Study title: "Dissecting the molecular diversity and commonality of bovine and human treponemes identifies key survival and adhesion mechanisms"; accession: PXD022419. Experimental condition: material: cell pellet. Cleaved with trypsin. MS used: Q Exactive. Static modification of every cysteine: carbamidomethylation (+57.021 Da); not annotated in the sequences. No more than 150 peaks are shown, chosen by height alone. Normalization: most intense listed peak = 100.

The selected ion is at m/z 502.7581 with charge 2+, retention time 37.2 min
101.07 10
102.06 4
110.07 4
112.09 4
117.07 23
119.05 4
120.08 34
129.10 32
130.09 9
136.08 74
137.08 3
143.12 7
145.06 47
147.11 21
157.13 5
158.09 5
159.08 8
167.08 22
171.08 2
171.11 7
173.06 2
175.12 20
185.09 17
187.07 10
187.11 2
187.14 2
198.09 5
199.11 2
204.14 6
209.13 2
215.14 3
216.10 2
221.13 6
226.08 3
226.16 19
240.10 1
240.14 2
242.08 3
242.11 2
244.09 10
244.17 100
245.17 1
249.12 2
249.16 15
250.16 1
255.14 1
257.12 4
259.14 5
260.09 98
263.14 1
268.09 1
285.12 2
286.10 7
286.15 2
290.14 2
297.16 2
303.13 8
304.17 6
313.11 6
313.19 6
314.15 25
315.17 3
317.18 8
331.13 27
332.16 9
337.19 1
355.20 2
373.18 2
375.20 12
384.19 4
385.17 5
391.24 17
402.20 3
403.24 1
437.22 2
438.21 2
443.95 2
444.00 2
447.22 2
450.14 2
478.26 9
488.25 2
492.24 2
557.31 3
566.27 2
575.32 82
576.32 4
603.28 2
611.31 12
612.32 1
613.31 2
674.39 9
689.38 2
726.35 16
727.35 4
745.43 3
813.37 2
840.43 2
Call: SGDAVPSFPK
How sure: 0.99
Formula: C45H69N11O15
Theoretical neutral mass: 1003.4975 Da
Neutral mass: 1003.502 Da
Residues the ladder does not order: S1-G2
Ion assignments:
117.07,a2
120.08,Imm-F
129.10,y1-H2O
130.09,y1-NH3
143.12,internal AV-CO
145.06,b2
147.11,y1
159.08,internal DA-CO
167.08,internal PS-H2O
171.11,internal AV
173.06,internal GD
185.09,internal PS
187.07,internal DA
226.16,y2-H2O
242.08,b3-H2O
244.09,internal GDA
244.17,y2
245.17,y2 13C
260.09,b3
303.13,a4
313.11,b4-H2O
331.13,b4
332.16,internal PSF
355.20,internal AVPS
391.24,y3
478.26,y4
557.31,y5-H2O
575.32,y5
576.32,y5 13C
674.39,y6
745.43,y7